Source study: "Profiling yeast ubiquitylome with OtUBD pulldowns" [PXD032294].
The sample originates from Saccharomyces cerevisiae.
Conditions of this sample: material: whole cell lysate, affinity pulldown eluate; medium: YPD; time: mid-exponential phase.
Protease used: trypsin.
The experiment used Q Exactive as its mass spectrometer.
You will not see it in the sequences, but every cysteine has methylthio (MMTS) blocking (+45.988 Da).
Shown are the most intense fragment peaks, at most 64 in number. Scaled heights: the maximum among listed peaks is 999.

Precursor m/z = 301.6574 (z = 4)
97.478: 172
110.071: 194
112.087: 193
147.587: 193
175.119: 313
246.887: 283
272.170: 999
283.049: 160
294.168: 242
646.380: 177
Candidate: RHETHRDPR
Reliability: 90%
Modifications: none; Theoretical neutral mass: 1202.6017 Da; Mass error: -1.0 ppm; Explained intensity: 73%; Bond coverage: 3 of 8; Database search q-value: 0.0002; From protein: Glutamate synthase [NADH] (GLT1, Q12680); Location: 1650-1658; Taxon: Saccharomyces cerevisiae; Precursor neutral mass: 1202.600 Da
Identified fragments: [(175.119, "y1 +R"), (272.170, "y2 +P"), (294.168, "b2 +RH"), (147.587, "b2 2+"), (110.071, "imm. H"), (112.087, "imm. R-NH3")]